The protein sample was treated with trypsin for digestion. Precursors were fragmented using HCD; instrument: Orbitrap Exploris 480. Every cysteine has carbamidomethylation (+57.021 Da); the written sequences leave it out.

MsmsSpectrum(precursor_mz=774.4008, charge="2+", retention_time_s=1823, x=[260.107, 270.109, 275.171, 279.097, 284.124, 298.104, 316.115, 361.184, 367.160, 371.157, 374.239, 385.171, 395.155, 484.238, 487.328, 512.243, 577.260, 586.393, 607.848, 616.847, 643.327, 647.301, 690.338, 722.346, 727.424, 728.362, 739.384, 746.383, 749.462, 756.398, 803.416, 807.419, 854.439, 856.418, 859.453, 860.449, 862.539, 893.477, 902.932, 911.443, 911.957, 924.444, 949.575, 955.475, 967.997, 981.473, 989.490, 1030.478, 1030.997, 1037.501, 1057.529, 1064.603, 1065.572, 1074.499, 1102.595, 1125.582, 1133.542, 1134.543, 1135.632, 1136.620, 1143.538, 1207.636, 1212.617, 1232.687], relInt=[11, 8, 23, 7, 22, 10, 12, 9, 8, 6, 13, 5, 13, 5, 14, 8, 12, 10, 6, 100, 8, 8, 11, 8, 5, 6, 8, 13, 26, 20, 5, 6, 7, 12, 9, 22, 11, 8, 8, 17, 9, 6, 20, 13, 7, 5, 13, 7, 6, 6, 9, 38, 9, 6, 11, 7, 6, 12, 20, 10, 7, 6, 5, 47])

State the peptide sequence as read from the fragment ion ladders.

Precursor m/z = 774.4008, charge = 2+, neutral mass = 1546.787 Da.

From the C-terminus, the y series, with water plus one proton (19.018) as its origin:
y? 275.171: +256.153 = a gap that fits K + Q (order open)
y? 374.239: +99.068 = V
y? 487.328: +113.089 = L/I
y? 586.393: +99.065 = V
y? 749.462: +163.069 = Y
y? 862.539: +113.077 = L/I
y? 949.575: +87.036 = S
y? 1064.603: +115.028 = D
y? 1135.632: +71.029 = A
y? 1232.687: +97.055 = P
From: last y ion; to: whole peptide (MH+); difference: 315.11 = a gap that fits E + W (order open)

Combined: {315.11}PADSLYVLV{256.153}. These steps give only the mass of each gap. L = Leu or Ile.

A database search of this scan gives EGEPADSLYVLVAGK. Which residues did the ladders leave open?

315.11: EGE, 315.107 by calculation
256.153: AGK, 256.154 by calculation
Total: 1546.788 Da calculated, 1546.787 Da from the precursor.

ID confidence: very strong
Identified fragments: 275.17: y3, 284.12: internal GEP, 298.10: b3-H2O, 316.12: b3, 371.16: internal PADS, 374.24: y4, 395.16: b4-H2O, 484.24: internal PADSL, 487.33: y5, 586.39: y6, 607.85: y12-H2O^2, 616.85: y12^2, 647.30: internal PADSLY, 749.46: y7, 862.54: y8, 949.58: y9, 1064.60: y10, 1135.63: y11, 1232.69: y12
Another precursor seems to contribute: KEVSEIENQYLEGLITDGER (3+), giving 361.18: y3, 577.26: y5, 690.34: y6, 860.45: y8, 989.49: y9